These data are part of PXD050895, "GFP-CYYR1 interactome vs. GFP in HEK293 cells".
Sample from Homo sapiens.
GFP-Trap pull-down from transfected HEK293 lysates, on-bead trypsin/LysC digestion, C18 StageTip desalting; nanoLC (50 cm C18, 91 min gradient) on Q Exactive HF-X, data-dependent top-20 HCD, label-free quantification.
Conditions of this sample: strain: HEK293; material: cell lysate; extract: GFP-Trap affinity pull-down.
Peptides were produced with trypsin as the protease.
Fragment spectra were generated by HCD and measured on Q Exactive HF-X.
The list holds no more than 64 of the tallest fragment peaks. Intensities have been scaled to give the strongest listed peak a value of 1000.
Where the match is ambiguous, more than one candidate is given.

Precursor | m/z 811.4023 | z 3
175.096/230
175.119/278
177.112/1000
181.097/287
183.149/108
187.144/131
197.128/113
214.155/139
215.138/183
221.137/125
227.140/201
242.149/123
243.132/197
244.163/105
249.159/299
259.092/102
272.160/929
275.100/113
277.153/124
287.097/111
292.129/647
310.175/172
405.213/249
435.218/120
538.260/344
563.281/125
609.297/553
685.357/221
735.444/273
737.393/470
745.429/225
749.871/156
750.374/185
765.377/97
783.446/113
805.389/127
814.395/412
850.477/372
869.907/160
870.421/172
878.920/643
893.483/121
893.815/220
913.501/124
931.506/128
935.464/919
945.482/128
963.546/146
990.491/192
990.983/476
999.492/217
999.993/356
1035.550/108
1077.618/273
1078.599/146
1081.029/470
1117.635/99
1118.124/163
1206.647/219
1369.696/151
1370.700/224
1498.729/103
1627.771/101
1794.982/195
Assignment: SAIYQLEEEYENLLKASFER
Probability: 99%
Molecular formula: C109H166N26O37; Monoisotopic mass: 2431.1907 Da; Error: -2.3 ppm; Bond coverage: 14 of 19; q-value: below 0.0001; From protein: Desmoplakin (DSP, P15924); Position in protein: 246-265; Organism: Homo sapiens; Observed mass: 2431.185 Da; Order not shown by the fragments: S1-I3, E11-N12, S17-E19
Peaks accounted for: 272.160 = b3 | 935.464 = y15^2 | 292.129 = int YQ | 878.920 = y14^2 | 609.297 = y5 | 990.983 = y16-NH3^2 | 1081.029 = y17^2 | 737.393 = y6 | 814.395 = y13^2 | 850.477 = y7 | 999.993 = y16^2 isotope | 538.260 = y4 | 249.159 = int IY-CO | 175.119 = y1 | 405.213 = int IYQ | 1370.700 = y11 isotope | 685.357 = y11^2 | 1206.647 = y10 | 999.492 = y16^2 | 243.132 = int LE | 990.491 = y16-H2O^2 | 750.374 = y12^2 isotope | 215.138 = int LE-CO | 869.907 = y14-H2O^2 | 749.871 = y12^2 | 1369.696 = y11 | 963.546 = y8 | 214.155 = int QL-CO | 805.389 = prec-H2O^3 | 563.281 = b5 | 277.153 = int IY | 242.149 = int QL | 435.218 = b4 | 244.163 = a3 | 1498.729 = y12 | 259.092 = int EE | 1627.771 = y13